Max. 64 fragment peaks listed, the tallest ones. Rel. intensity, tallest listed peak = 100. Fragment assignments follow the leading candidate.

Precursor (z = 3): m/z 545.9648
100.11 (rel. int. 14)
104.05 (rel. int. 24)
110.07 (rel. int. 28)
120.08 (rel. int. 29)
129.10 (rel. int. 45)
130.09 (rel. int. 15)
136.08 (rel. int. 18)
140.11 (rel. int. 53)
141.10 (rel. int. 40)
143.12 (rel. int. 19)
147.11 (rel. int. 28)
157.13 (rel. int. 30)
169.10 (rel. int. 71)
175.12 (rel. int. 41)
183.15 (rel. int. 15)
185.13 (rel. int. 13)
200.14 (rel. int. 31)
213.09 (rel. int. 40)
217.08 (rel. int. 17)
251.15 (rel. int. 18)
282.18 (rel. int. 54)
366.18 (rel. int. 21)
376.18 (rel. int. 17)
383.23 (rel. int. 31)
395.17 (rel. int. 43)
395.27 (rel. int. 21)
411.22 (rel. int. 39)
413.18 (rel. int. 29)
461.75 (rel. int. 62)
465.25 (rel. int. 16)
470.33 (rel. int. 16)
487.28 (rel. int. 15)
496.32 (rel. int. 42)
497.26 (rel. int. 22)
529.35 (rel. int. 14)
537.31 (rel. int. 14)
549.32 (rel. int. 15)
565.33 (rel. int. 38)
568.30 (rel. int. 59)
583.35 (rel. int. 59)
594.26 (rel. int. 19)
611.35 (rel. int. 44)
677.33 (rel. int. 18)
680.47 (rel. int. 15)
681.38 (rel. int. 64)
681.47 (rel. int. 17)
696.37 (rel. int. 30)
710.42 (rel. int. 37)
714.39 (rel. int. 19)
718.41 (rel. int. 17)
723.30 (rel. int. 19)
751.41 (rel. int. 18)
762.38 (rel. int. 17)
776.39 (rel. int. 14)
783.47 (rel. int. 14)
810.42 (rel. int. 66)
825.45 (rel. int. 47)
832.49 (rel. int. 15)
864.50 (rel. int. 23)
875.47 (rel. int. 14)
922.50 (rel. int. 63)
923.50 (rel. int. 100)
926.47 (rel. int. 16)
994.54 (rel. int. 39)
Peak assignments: no assignments
Candidate: unassigned

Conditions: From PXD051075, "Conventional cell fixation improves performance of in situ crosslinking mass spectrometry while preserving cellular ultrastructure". The study covers Escherichia coli and Homo sapiens. Experimental condition: strain: A549; material: cells; treatment: no fixation; dose: 1 mM labeling reagent; time: 30 min labeling; medium: Ham's F-12K with 10% FBS. Protease used: trypsin. Instrument and fragmentation method: Orbitrap Eclipse, HCD.